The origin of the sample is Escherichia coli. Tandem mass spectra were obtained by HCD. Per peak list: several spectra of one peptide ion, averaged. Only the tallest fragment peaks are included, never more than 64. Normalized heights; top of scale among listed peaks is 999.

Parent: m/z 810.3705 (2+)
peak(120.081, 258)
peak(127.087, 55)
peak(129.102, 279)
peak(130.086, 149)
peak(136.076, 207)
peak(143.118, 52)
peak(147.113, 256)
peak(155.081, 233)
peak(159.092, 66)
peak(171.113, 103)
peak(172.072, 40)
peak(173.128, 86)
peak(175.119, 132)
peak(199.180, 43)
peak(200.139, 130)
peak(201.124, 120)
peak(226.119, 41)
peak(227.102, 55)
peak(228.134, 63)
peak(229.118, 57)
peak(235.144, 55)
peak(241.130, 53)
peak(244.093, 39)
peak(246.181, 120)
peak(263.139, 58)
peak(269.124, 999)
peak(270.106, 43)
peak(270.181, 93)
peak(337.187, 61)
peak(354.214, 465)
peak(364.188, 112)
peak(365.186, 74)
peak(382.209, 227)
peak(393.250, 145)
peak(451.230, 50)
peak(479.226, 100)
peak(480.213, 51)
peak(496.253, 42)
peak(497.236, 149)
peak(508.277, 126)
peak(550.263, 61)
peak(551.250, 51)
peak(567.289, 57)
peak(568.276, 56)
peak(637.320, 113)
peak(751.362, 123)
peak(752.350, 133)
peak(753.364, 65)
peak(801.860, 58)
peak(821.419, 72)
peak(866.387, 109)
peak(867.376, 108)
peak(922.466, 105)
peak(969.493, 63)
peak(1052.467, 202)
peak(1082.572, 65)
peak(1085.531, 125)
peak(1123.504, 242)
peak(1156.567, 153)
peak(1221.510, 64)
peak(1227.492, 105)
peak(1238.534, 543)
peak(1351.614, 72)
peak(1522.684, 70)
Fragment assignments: {"immonium F": 120.081, "a2": 127.087, "y1-H2O": 129.102, "y1-NH3": 130.086, "y1": 147.113, "b2": 155.081, "immonium W": 159.092, "GN internal": 172.072, "NI-CO internal": 200.139, "IN[Deamidated]-CO internal": 201.124, "NI internal": 228.134, "IN[Deamidated] internal": 229.118, "a3": 241.130, "NE internal": 244.093, "y2": 246.181, "b3": 269.124, "a4": 354.214, "b4-NH3": 365.186, "b4": 382.209, "y3": 393.250, "b5-H2O": 479.226, "b5-NH3": 480.213, "b5": 497.236, "y4": 508.277, "b6-H2O": 550.263, "b6-NH3": 551.250, "b6": 568.276, "y5": 637.320, "y6": 751.362, "parent-NH3++": 801.860, "y7": 866.387, "y7 M+1": 867.376, "y8": 1052.467, "y9": 1123.504, "y10-NH3": 1221.510, "b11": 1227.492, "y10": 1238.534, "y11": 1351.614, "y13": 1522.684}
Call: PGNIN[Deamidated]AWDNEDFVK [99%]
Mods: deamidation on N5
Theoretical neutral mass: 1618.7264 Da
Share of listed intensity explained: 75%
Cleavages seen: 13 of 13
From protein: Probable hydrolase YcaC (ycaC, P21367)